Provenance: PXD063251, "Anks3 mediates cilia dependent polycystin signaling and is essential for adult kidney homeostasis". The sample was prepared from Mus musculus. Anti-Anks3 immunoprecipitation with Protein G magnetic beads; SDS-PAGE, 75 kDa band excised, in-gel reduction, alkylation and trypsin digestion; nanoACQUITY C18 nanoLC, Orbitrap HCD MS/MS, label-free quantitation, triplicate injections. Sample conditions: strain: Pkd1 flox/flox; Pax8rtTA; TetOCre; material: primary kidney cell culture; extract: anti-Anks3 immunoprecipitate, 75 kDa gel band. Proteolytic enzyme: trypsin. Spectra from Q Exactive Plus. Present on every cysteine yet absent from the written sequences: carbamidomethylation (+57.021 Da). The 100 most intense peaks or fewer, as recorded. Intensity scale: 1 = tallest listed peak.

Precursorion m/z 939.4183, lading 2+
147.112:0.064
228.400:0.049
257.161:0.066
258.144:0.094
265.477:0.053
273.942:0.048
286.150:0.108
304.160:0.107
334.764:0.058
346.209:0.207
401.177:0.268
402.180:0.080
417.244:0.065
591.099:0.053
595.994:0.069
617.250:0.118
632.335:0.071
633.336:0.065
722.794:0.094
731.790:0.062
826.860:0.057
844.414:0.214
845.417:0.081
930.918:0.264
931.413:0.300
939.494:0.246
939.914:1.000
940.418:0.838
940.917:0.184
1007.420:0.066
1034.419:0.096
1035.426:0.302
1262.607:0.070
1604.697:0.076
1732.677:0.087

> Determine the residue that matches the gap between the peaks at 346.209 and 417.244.
The difference is 71.035, which corresponds to alanine (A), residue mass 71.037.

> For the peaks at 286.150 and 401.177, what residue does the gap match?
The match is asparagine (N) with deamidation: gap 115.027, residue mass 115.027.

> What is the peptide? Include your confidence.
* ERN(deam)TDQASMPDNTAAQK [high, 98%]

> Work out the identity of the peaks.
147.112 y1, 257.161 y2-H2O, 258.144 y2-NH3, 286.150 b2, 346.209 y3, 401.177 b3, 402.180 b3 isotope, 417.244 y4, 617.250 b5, 632.335 y6, 844.414 y8, 845.417 y8 isotope, 1034.419 b9

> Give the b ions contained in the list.
b2, b3, b5 and b9.

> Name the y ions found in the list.
y1, y3, y4, y6 and y8.

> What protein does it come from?
Myosin-11 (Myh11, O08638), residues 364 to 380 (shared; other genes: 1).